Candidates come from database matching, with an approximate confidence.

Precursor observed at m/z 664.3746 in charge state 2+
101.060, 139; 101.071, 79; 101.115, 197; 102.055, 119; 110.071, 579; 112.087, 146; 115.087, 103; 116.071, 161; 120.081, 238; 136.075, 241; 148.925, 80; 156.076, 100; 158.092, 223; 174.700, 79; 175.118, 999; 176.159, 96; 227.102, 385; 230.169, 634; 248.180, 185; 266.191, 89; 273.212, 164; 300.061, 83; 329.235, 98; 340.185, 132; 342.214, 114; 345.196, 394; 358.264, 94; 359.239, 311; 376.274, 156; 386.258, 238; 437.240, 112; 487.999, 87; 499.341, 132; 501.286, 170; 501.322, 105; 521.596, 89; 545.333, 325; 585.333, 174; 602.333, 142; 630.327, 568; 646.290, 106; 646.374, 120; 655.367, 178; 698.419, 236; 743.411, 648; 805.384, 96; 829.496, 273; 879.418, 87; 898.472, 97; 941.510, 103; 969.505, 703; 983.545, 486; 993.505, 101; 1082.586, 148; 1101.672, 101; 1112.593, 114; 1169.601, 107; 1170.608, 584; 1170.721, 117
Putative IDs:
1) [TMT6plex]-N[Deamidated]GVELPEIAR - 0.99
Theoretical neutral mass: 1326.7346 Da
Bond coverage: 7 of 9
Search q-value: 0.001
Precursor neutral mass: 1326.735 Da
Order not fixed by the main ion series: G2-V3, P6-E7
Peak assignments:
102.055	imm(E)
112.087	imm(R-NH3)
158.092	y1-NH3+
175.118	y1+
227.102	int(PE)
230.169	tag ion
340.185	int(ELP)
342.214	y3-NH3+
345.196	b1+
359.239	y3+
501.286	b3+
585.333	y5+
602.333	a4+
630.327	b4+
655.367	precursor-H2O++
698.419	y6+
743.411	b5+
941.510	a7+
969.505	b7+
983.545	y9+
1082.586	b8+

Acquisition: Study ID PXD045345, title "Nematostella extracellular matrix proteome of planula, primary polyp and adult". Sample origin: Nematostella vectensis. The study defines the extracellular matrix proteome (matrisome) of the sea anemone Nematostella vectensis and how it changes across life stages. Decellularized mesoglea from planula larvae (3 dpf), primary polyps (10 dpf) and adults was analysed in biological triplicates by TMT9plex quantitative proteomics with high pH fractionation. Recorded for this sample: material: decellularized mesoglea (extracellular matrix). Enzymatic digestion was performed using trypsin. Instrument | Q Exactive.